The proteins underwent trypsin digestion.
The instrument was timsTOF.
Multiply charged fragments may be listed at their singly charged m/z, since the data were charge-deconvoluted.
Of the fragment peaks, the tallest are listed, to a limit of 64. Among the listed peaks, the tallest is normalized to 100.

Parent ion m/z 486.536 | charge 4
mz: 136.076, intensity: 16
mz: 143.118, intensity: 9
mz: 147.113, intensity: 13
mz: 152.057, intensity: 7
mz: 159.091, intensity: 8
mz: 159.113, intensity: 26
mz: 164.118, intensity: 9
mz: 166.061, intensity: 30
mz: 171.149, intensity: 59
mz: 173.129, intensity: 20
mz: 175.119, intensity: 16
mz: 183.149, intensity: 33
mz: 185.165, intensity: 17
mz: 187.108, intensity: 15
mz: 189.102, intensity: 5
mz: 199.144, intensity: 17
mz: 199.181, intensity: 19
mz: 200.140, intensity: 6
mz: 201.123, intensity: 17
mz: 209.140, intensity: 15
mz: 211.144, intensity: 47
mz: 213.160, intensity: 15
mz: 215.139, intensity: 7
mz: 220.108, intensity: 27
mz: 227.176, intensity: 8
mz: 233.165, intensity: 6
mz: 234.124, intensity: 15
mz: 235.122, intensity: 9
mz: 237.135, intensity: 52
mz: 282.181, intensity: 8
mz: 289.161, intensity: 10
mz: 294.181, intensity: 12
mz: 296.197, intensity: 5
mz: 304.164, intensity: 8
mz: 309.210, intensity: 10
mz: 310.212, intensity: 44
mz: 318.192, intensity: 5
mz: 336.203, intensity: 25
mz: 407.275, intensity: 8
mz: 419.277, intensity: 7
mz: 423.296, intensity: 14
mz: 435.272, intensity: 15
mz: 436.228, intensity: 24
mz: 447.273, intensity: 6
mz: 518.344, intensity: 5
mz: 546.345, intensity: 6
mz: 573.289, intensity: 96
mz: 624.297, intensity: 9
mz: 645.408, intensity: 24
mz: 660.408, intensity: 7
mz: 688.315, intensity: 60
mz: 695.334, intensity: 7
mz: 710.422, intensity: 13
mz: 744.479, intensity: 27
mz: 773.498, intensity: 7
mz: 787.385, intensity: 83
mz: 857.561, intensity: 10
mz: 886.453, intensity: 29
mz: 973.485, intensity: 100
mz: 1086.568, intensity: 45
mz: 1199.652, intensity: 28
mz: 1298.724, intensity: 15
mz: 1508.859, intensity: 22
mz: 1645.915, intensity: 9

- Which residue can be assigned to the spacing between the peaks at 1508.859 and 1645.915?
  Observed difference: 137.056. Matching residue: histidine (H). Residue mass: 137.059.

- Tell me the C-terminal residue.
  Residue: arginine (R).

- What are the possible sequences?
  VVVHPLVLLSVVDHFNR
Confidence in the match: almost certain

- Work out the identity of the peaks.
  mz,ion
159.11,internal-SV-CO
171.15,a2+
173.13,internal-LS-CO
175.12,y1+
183.15,internal-PL-CO
185.17,internal-LV-CO
187.11,internal-SV
199.14,b2+
199.18,internal-LL-CO
201.12,internal-LS
209.14,internal-VH-CO
211.14,internal-PL
213.16,internal-LV
227.18,internal-LL
237.14,internal-VH
289.16,y2+
310.21,internal-PLV
336.20,internal-VVH
407.28,a4+
423.30,internal-PLVL
435.27,b4+
436.23,y3+
447.27,internal-VHPL
573.29,y4+
645.41,b6+
688.32,y5+
744.48,b7+
787.39,y6+
857.56,b8+
886.45,y7+
973.49,y8+
1086.57,y9+
1199.65,y10+
1298.72,y11+
1508.86,y13+
1645.92,y14+